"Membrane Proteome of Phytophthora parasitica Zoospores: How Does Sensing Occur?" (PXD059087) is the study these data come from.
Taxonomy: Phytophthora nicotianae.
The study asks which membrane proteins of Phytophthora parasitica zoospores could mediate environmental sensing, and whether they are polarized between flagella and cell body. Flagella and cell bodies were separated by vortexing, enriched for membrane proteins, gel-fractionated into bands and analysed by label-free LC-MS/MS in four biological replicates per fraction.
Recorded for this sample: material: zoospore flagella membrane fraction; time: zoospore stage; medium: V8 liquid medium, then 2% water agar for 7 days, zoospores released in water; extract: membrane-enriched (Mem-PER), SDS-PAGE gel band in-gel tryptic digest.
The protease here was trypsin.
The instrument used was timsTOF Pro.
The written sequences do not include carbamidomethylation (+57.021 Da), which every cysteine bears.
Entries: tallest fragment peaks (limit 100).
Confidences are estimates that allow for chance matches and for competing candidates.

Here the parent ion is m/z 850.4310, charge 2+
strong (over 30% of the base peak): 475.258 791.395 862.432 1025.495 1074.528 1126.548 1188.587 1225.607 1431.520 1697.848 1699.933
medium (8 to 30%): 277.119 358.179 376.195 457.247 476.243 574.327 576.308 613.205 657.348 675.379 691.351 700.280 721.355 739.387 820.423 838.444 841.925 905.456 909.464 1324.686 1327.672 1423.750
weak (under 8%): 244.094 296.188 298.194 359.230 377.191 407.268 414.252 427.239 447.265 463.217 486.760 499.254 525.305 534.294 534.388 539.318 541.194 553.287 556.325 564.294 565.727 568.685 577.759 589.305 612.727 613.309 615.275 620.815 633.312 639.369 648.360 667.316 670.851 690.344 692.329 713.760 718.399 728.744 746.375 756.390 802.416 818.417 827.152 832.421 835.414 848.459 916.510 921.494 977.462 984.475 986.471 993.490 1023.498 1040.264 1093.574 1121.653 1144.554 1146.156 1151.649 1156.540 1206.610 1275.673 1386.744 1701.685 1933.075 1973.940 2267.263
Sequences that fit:
1. EFVVVTYATTLEDGR	99%
Mass error: +0.6 ppm | Bonds covered: 9 of 14
Peak annotations:
589.31 y5
690.34 y6
791.40 y7
862.43 y8
1025.50 y9
1126.55 y10
1225.61 y11
613.31 y11++
1324.69 y12
1423.75 y13
277.12 b2
376.20 b3
475.26 b4
574.33 b5
675.38 b6
838.44 b7
909.46 b8
358.18 b3-H2O
457.25 b4-H2O
556.33 b5-H2O
820.42 b7-H2O
1093.57 b10-H2O
447.27 a4
841.93 p-NH3++